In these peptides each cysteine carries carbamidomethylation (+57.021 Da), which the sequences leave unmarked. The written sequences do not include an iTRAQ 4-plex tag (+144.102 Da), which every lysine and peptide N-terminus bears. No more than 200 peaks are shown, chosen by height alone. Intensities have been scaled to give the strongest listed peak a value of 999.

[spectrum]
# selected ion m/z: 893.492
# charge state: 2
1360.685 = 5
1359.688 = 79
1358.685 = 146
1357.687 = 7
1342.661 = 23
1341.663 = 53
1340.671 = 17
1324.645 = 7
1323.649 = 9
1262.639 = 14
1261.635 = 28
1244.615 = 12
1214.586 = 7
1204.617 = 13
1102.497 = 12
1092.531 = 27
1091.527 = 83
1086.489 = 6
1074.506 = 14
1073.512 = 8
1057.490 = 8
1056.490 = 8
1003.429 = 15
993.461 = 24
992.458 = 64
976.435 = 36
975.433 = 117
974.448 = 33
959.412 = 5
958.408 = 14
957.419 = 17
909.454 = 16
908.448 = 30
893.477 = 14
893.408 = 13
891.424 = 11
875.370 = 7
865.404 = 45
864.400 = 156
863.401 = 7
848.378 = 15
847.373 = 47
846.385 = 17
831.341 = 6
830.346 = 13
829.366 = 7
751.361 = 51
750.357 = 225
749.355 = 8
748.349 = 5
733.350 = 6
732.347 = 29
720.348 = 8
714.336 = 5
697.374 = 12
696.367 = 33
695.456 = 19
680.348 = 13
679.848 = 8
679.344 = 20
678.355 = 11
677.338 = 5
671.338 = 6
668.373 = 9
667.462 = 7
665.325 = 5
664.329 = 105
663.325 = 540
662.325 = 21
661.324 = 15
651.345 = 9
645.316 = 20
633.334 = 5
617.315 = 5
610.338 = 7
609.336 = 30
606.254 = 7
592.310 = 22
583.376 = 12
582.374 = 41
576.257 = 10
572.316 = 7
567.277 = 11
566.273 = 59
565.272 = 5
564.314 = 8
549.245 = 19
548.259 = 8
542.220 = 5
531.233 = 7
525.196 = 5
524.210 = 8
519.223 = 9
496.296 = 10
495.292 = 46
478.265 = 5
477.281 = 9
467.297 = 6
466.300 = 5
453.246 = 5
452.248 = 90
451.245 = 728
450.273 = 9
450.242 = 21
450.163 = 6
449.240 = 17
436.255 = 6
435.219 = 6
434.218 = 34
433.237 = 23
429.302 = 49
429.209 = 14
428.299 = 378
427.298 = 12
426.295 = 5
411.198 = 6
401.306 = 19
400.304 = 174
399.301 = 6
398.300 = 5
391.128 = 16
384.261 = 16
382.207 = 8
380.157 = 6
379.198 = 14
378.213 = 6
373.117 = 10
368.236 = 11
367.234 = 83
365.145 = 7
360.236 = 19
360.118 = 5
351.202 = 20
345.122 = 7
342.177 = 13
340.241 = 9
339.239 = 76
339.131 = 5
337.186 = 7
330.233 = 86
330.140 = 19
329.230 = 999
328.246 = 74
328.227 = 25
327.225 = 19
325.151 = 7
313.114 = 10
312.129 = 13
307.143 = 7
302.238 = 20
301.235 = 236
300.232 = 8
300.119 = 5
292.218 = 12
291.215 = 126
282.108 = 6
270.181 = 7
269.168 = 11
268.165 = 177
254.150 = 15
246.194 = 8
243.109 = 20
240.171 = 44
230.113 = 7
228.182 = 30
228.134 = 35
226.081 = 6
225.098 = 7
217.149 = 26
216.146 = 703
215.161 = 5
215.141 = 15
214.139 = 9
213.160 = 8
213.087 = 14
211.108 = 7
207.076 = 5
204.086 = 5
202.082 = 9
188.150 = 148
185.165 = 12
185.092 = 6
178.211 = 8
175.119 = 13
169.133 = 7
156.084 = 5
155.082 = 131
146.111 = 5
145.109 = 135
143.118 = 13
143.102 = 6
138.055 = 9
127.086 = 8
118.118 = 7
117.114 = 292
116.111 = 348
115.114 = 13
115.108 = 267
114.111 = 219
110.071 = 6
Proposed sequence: AIVPGIVQNSPDCK
Estimated probability: 99%
Modified residues: only the fixed ones
Molecular formula: C72[13C]6H132N20[15N]2O23S
Matched intensity: 87%
From protein: L-lactate dehydrogenase C chain (Ldhc, P00342)
Residues: 119-132
Protein's organism: Mus musculus
Measured neutral mass: 1784.969 Da
Peak annotations: b(2) 329.230; y(2) 451.245; b(1) 216.146; y(4) 663.325; b(3) 428.299; reporter ion 116.111; reporter ion 117.114; reporter ion 115.108; a(2) 301.235; y(5) 750.357; reporter ion 114.111; int. PGI 268.165; a(3) 400.304; y(6) 864.400; a(1) 188.150; y(11) 1358.685; intact tag 145.109; int. PG 155.082; y(1) 291.215; y(7)-NH3 975.433; y(4) isotope 664.329; y(2) isotope 452.248; b(2) isotope 330.233; int. IVPG 367.234; y(8) 1091.527; y(11) isotope 1359.688; y(7) 992.458; y(3) 566.273; y(11)-NH3 1341.663; y(5) isotope 751.361; b(3) isotope 429.302; y(6)-NH3 847.373; int. PGIVQ 495.292; y(6) isotope 865.404; b(5) 582.374; y(7)-NH3 isotope 976.435; int. VQ 228.134; y(2)-NH3 434.218; y(7)-H2O 974.448; int. PGIVQN 609.336; y(5)-H2O 732.347; y(10) 1261.635; y(8) isotope 1092.531; b(1) isotope 217.149; y(7) isotope 993.461; y(2)-H2O 433.237; y(11)-NH3 isotope 1342.661; int. QN 243.109; y(4)-H2O 645.316; a(2) isotope 302.238; y(3)-NH3 549.245; b(6) 695.456; a(3) isotope 401.306; int. QNS 330.140; y(11)-H2O 1340.671; y(6)-H2O 846.385; y(6)-NH3 isotope 848.378; int. VPG 254.150; y(8)-NH3 1074.506; int. VQNS 429.209; int. PD 213.087; y(10) isotope 1262.639; int. QNS-H2O 312.129; reporter ion 115.114; y(9) 1204.617; int. VQN 342.177; int. IV-CO 185.165; y(10)-NH3 1244.615; y(1) isotope 292.218; b(5) isotope 583.376; int. IVPG isotope 368.236; int. PGI isotope 269.168; y(3) isotope 567.277; int. PDC 373.117; int. PGIVQ isotope 496.296; int. NS 202.082; y(8)-H2O 1073.512; int. PG-CO 127.086; int. IV 213.160; y(3)-H2O 548.259; int. GIV 270.181; a(6) 667.462; int. PGIVQN isotope 610.338; reporter ion isotope 118.118; y(2)-NH3 isotope 435.219; int. SPD-H2O 282.108; int. SP 185.092; y(5)-H2O isotope 733.350; y(11)-NH3^2 671.338; int. PG isotope 156.084; y(11) 2nd isotope 1360.685; intact tag isotope 146.111; int. SPD 300.119

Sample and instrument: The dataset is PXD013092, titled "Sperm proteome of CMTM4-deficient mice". The sample is from Mus musculus. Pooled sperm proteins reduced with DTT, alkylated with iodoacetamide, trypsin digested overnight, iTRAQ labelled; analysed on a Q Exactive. Proteolysis was carried out with trypsin. These spectra were measured on Q Exactive.